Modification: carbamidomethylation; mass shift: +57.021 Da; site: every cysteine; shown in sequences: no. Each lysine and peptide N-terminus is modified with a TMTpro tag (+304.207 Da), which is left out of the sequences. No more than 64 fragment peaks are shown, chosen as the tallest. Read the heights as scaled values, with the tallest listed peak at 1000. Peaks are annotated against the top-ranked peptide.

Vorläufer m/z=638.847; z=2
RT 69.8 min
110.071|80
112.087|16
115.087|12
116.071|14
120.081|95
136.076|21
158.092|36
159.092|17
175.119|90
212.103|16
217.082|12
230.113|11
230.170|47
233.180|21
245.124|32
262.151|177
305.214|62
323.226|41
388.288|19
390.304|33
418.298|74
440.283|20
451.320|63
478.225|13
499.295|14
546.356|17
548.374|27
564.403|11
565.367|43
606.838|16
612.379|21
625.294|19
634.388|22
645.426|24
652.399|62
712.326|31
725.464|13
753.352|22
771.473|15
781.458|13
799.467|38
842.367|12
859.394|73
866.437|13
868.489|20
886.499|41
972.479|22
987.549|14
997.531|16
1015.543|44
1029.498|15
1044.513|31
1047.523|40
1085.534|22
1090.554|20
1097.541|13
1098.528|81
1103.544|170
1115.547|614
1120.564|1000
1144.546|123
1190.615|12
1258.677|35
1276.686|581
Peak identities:
175.119 → y1
262.151 → y2
478.225 → y4
625.294 → y5
712.326 → y6
859.394 → y7
418.298 → b1
565.367 → b2
652.399 → b3
799.467 → b4
886.499 → b5
1015.543 → b6
158.092 → y1-NH3
245.124 → y2-NH3
842.367 → y7-NH3
634.388 → b3-H2O
781.458 → b4-H2O
868.489 → b5-H2O
997.531 → b6-H2O
390.304 → a1
771.473 → a4
987.549 → a6
1276.686 → precursor
112.087 → imm(R-NH3)
120.081 → imm(F)
305.214 → whole tag
Call: LFSFSESR - almost certain, 99%
Mods: only the fixed ones
Elemental formula: C52[13C]7H90N12[15N]2O17
Matched intensity: 38%
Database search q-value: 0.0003
Precursor neutral mass: 1275.679 Da
Stretches of unproven order: none

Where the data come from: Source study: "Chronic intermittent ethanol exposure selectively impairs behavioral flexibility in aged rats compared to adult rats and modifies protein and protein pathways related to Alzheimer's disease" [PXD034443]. The sample originates from Rattus norvegicus. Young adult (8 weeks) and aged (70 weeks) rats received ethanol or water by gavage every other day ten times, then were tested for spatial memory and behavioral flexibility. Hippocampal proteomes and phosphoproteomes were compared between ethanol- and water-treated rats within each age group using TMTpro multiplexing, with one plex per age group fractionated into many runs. Hippocampus homogenized in 8 M urea/HEPES by sonication, reduced with TCEP, alkylated with iodoacetamide, trypsin digested; TMTpro labelled, fractionated, phosphopeptides enriched for phospho runs; analysed on Q Exactive HF. The sample: material: hippocampus; time: young adult (8 weeks old at start); tmt mix: ethanol gavage and water gavage rats; fraction: 15. Proteins were proteolysed with trypsin. Measurements were performed with Q Exactive HF as the instrument.